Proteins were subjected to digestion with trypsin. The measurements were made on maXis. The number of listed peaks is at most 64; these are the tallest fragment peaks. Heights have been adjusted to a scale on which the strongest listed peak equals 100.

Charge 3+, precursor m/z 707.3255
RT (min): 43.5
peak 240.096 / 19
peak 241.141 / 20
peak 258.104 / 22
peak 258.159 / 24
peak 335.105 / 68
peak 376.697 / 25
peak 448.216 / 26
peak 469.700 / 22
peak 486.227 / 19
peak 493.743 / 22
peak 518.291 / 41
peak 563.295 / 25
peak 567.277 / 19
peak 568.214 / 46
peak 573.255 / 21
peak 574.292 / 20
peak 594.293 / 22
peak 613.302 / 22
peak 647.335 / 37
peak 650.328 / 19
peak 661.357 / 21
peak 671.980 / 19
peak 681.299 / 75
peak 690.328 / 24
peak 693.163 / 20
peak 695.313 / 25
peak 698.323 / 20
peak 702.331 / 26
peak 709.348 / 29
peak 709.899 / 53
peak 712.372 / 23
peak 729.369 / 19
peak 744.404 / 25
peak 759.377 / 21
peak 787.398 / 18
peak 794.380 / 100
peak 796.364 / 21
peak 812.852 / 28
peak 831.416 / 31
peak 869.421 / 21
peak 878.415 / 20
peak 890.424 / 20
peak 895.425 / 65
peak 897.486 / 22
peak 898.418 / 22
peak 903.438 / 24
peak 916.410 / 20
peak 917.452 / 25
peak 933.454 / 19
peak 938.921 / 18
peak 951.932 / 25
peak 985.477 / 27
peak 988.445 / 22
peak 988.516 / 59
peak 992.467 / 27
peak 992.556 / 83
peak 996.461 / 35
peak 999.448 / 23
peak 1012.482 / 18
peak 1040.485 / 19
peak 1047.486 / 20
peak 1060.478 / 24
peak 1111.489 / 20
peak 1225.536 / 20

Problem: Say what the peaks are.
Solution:
mz,ion
518.291,y4+
647.335,y5+ +E
996.461,y8+ +TTM[Oxidation]
1111.489,y9+ +D
568.214,b4+
681.299,b5+ +I
794.380,b6+ +L
895.425,b7+ +T
448.216,b7++
1225.536,b10+ +NDT
831.416,y7-CH4SO+
1047.486,y9-CH4SO+
1060.478,parent++

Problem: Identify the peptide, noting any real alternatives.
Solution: HEWDILTNDTTM[Oxidation]EETIR
Est. probability: 99%